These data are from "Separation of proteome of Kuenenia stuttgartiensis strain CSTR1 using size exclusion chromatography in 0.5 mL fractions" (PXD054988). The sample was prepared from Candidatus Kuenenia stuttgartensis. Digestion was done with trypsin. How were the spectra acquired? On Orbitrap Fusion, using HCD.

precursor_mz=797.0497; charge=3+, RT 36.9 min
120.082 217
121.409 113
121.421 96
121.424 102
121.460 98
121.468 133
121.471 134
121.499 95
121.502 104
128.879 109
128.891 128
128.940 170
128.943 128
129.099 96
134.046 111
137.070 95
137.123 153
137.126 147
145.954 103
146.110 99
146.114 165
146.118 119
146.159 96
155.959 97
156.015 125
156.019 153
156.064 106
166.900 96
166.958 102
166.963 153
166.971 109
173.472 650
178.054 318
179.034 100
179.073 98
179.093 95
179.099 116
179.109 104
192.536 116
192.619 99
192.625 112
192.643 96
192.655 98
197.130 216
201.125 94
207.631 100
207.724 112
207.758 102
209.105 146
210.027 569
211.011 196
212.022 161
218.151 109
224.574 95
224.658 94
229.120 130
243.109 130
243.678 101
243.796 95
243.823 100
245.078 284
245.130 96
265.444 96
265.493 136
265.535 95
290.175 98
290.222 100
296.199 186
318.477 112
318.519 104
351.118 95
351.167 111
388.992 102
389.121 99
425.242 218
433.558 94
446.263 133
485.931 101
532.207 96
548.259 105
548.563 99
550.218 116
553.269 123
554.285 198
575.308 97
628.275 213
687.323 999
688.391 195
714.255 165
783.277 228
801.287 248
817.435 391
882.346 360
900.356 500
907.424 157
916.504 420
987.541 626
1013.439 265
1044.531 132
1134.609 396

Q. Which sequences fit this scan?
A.
* AHSDMGDSVLNQFAVELEDIAK - 99%

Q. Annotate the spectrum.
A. 218.151 -> y2, 446.263 -> y4, 575.308 -> y5, 688.391 -> y6, 817.435 -> y7, 916.504 -> y8, 987.541 -> y9, 1134.609 -> y10, 209.105 -> b2, 714.255 -> b7, 801.287 -> b8, 900.356 -> b9, 1013.439 -> b10, 628.275 -> b12++, 201.125 -> y2-NH3, 783.277 -> b8-H2O, 882.346 -> b9-H2O, 120.082 -> Imm-F

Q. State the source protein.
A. Translation initiation factor IF-3 (infC, Q1Q400, Kuenenia stuttgartiensis), residues 110 to 131 (shared; other genes: 1).

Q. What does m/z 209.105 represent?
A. The m/z 209.105 peak is b2, meaning the first 2 residues (AH), charge 1+.

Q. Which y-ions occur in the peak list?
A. y2, y4, y5, y6, y7, y8, y9 and y10.

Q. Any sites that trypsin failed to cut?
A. There are none.